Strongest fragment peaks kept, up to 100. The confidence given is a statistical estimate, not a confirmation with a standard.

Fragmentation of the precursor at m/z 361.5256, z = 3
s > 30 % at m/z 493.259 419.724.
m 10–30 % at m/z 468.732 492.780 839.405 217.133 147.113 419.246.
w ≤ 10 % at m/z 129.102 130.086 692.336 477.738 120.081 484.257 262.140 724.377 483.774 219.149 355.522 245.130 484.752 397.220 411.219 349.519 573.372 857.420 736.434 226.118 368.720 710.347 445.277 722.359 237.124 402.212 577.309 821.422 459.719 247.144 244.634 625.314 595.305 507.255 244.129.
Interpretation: PFSRFSVDK
Estimated confidence: 0.99
PTMs: none | Molecular formula: C50H75N13O14 | Theoretical neutral mass: 1081.5556 Da | Precursor error: -0.6 ppm | Explained intensity: 69% | Cleavages seen: 6 of 8 | Precursor neutral mass: 1081.555 Da | Residues the ladder does not order: S3-R4, F5-S6
Assignments: 147.113 y1, 262.140 y2, 595.305 y5, 419.724 y7++, 493.259 y8++, 245.130 b2, 244.634 b4++, 722.359 b6, 411.219 b7++, 468.732 b8++, 129.102 y1-H2O, 130.086 y1-NH3, 244.129 y2-H2O, 484.257 y8-H2O++, 402.212 b7-H2O++, 217.133 a2, 355.522 prec-H2O+++, 120.081 imm F

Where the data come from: Sample details: run type: standard. Dissociation method: HCD. The peptides are synthetic standards.